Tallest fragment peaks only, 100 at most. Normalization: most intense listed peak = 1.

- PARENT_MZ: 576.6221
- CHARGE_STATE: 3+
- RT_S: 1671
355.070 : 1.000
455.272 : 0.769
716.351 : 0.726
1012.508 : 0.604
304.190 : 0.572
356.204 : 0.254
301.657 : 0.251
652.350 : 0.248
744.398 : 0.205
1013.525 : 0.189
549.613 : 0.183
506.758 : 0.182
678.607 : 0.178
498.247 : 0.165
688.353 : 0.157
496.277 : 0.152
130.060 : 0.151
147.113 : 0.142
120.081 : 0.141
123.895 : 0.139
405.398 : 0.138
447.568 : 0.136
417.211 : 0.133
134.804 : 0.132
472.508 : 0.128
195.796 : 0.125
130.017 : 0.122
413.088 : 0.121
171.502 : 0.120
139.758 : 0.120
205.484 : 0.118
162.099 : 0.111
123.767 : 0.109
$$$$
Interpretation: RQAVM[Oxidation]NPGNTFYSVK
Probability correct: 0.99
Other possibilities: n/a
Modified residues: oxidation on M5
Calculated monoisotopic mass: 1726.8461 Da
Share of listed intensity explained: 50%
From protein: Chaperone protein DnaK2 (dnaK2, P22358)
Protein positions: 56-70
Taxon: Synechocystis sp.
Stretches of unproven order: R1-A3, P7-N9, T10-F11, Y12-V14
Fragment ions: imm F (120.081), y1 (147.113), b5²⁺ (301.657), b3 (356.204), b4 (455.272), y4 (496.277), y9-NH3²⁺ (498.247), y9²⁺ (506.758), b6-CH4SO (652.350), a6 (688.353), b6 (716.351), y6 (744.398), y9 (1012.508)

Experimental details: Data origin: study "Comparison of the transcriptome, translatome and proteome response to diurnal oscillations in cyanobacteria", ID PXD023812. Sampled organism(s): Synechocystis sp. PCC 6803 substr. GT-I. Digested with trypsin. Fragment spectra were generated by HCD and measured on Q Exactive HF.